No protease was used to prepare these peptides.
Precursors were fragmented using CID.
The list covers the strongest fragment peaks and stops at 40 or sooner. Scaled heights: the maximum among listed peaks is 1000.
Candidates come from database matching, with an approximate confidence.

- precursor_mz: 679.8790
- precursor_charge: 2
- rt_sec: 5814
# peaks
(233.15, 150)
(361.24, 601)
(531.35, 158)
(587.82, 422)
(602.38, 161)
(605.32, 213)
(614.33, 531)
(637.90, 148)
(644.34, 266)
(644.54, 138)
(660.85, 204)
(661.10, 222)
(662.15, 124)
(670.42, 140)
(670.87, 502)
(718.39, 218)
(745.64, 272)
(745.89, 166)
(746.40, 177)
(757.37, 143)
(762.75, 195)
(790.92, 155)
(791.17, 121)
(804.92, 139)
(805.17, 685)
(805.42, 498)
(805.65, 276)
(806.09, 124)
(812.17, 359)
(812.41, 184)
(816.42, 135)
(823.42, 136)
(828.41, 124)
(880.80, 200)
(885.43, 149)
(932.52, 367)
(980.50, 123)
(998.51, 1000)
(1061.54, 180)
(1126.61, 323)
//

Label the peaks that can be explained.
233.15,y2
361.24,y3
531.35,y5
602.38,y6
1061.54,y10
587.82,y11^2
757.37,b7
828.41,b8
885.43,b9
998.51,b10
1126.61,b11
614.33,b12^2
980.50,b10-H2O
605.32,b12-H2O^2
670.87,prec-H2O^2

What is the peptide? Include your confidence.
LAIESQDAGIKTI
ID confidence: high

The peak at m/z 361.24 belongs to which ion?
m/z 361.24 = y3; the last 3 residues (KTI), charge 1+.